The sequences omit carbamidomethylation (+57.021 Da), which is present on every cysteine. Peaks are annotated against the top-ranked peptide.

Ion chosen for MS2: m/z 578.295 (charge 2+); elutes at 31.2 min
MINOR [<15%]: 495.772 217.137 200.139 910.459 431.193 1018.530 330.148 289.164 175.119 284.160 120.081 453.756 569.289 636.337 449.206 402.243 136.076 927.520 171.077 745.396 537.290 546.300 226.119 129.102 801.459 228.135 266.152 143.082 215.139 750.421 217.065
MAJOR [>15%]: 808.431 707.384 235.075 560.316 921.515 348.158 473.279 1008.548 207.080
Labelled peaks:
175.119  y_1
289.164  y_2
402.243  y_3
473.279  y_4
560.316  y_5
707.384  y_6
808.431  y_7
921.515  y_8
1008.548  y_9
235.075  b_2
348.158  b_3
449.206  b_4
495.772  y_9-H2O(2+)
171.077  b_2-CH4SO
217.065  b_2-H2O
284.160  b_3-CH4SO
330.148  b_3-H2O
431.193  b_4-H2O
207.080  a_2
546.300  precursor-CH4SO(2+)
569.289  precursor-H2O(2+)
200.139  internal IN-CO
215.139  internal LT
228.135  internal IN
120.081  imm F
Call: M(+15.99)SLTFSAINR (prob. 99%)
Elemental formula: C49H82N14O16S
Cleavages seen: 9 of 9
Measured neutral mass: 1154.575 Da

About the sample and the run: Organism: Scophthalmus maximus. Sample details: material: liver lipid droplets; time: 48 hours post-injection; treatment: PBS injection (control). The digest was prepared with trypsin. Spectra were acquired by HCD fragmentation; the instrument was Q Exactive HF.